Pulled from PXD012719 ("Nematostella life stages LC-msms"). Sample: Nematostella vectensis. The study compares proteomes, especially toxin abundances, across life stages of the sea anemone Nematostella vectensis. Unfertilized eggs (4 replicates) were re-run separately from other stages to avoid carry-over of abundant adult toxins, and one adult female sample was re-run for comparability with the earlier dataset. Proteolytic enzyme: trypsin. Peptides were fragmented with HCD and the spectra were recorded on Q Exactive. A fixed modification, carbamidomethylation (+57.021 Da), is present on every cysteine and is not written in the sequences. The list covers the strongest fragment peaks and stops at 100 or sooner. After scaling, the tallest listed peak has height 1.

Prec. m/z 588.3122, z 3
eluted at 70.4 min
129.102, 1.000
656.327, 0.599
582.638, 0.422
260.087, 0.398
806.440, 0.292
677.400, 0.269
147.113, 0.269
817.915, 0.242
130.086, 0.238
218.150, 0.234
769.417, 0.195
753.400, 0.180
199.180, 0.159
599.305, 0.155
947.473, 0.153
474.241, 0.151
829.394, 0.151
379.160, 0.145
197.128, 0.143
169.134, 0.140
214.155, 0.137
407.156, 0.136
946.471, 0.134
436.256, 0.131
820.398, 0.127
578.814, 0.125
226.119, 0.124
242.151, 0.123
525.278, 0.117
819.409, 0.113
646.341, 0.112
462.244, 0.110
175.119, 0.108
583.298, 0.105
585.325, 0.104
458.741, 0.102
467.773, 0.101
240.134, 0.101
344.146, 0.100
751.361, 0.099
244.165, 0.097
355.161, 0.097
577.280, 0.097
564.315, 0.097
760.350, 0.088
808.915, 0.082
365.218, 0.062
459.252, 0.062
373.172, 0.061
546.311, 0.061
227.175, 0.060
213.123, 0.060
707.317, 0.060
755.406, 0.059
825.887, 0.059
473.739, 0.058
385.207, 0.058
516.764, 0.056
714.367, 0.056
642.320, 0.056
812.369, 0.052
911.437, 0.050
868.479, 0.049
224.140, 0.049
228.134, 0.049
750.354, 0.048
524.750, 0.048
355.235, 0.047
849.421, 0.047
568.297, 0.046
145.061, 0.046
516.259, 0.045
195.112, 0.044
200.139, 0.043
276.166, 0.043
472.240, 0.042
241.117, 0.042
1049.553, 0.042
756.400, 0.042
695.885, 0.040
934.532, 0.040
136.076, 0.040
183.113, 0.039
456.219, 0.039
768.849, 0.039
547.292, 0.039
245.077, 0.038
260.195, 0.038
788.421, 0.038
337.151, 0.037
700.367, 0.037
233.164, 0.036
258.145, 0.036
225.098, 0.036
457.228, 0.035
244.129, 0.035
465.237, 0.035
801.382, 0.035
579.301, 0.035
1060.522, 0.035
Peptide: KEDVLEDKELQAFAK (confidence 99%)
Modifications: none | Calculated monoisotopic mass: 1761.9149 Da | Precursor mass error: -0.1 ppm | Intensity explained: 47% | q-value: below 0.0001 | Residues the ladder does not order: none
Interpreted peaks:
y1-H2O	129.102
y1-NH3	130.086
y1	147.113
y3++	183.113
y2-H2O	200.139
y2	218.150
b2-H2O	240.134
b2-NH3	241.117
b2	258.145
internal EDV	344.146
b3-H2O	355.161
y3	365.218
b3	373.172
y4	436.256
internal EDVL	457.228
y8-NH3++	459.252
y8++	467.773
b4	472.240
y9++	525.278
y5-NH3	547.292
y5	564.315
b5-NH3	568.297
precursor-NH3+++	582.638
b5	585.325
y11++	646.341
y6	677.400
y12++	695.885
b6	714.367
y13++	753.400
y7-H2O	788.421
y7	806.440
b14++	808.915
b7-NH3	812.369
y14++	817.915
b7	829.394
y8	934.532
y9	1049.553